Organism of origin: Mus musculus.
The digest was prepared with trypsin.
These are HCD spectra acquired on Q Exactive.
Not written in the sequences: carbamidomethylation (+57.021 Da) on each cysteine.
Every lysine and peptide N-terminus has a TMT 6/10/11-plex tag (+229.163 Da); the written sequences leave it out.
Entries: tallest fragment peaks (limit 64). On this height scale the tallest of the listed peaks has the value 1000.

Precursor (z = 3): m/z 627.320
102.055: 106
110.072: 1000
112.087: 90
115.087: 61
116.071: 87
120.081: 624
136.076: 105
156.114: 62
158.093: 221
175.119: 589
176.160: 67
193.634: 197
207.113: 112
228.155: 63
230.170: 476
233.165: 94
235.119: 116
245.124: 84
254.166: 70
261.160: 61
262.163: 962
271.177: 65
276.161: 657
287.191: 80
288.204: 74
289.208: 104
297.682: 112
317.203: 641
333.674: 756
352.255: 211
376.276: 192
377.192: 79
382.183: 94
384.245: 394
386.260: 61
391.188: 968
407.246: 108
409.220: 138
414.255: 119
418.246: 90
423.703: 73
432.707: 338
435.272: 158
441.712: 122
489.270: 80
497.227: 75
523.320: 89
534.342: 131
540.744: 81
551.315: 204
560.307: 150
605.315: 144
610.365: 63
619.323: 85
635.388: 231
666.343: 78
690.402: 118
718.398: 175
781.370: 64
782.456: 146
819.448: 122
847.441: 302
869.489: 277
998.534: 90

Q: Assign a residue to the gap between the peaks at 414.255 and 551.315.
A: The match is histidine (H): gap 137.060, residue mass 137.059.

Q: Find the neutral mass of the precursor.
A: Evaluating 3 × (m/z − 1.00728) gives 1878.938 Da.

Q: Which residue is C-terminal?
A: R, that is, arginine.

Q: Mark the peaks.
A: y1 +R at 175.119 | y2 +L at 288.204 | y3 +F at 435.272 | y4 +V at 534.342 | y5 +T at 635.388 | y6 +F at 782.456 | y7 +S at 869.489 | y8 +E at 998.534 | b1 +S at 317.203 | b2 +P at 414.255 | b3 +H at 551.315 | b3^2 at 276.161 | b4 +D at 666.343 | b4^2 at 333.674 | b5 +D at 781.370 | b5^2 at 391.188 | b6^2 +T at 441.712 | y1-NH3 at 158.093 | y2-NH3 at 271.177 | y3-NH3 at 418.246 | b5-H2O^2 at 382.183 | b6-H2O^2 at 432.707 | b7-H2O^2 at 497.227 | b8-H2O^2 at 540.744 | a1 at 289.208 | a2 at 386.260 | a3 at 523.320 | int(FL-CO) at 233.165 | int(PH) at 235.119 | int(FL) at 261.160 | imm. E at 102.055 | imm. H at 110.072 | imm. R-NH3 at 112.087 | imm. F at 120.081 | cleaved tag at 230.170

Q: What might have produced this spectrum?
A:
1. SPHDDTESFTVFLR - confident

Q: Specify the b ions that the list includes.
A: b1, b2, b3, b4, b5 and b6.

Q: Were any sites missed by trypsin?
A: There are none.

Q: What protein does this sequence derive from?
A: Proton-coupled zinc antiporter SLC30A9, mitochondrial (Slc30a9, Q5IRJ6), residues 156 to 169.

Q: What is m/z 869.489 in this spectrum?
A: At m/z 869.489 the ion is y7, which denotes the last 7 residues (SFTVFLR), charge 1+.